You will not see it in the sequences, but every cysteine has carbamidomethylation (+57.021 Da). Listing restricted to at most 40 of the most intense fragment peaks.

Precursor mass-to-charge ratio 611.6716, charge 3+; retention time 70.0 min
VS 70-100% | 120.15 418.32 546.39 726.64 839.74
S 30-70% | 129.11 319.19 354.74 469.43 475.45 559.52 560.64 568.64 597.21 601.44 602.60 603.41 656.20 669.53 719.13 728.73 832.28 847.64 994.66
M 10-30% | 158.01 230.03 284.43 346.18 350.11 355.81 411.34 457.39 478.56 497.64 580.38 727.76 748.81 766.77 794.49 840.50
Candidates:
- RNLLATGLFSDVQVSGR 99%
PTMs: none | Precursor mass error: +1.4 ppm | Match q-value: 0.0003 | Protein's organism: Methylorubrum extorquens | Neutral mass: 1831.993 Da | Order taken from the database: R1-A5, T6-G7, S10-V12, S15-R17
Labelled peaks: 120.15 Imm-F, 129.11 a1, 319.19 y3, 411.34 b8-H2O²⁺, 418.32 y4, 497.64 b4 or y9²⁺, 546.39 y5, 568.64 b5, 726.64 b7, 727.76 b7 M+1, 847.64 y8, 994.66 y9

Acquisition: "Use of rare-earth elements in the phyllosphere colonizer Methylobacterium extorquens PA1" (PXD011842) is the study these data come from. Taxonomy: Methylorubrum extorquens PA1. The sample: strain: PA1; material: bacterial cells. Cleavage enzyme: trypsin. MS2 spectra: HCD, acquired on Orbitrap Fusion. Fragments were measured at unit resolution, so match them within 0.5 m/z.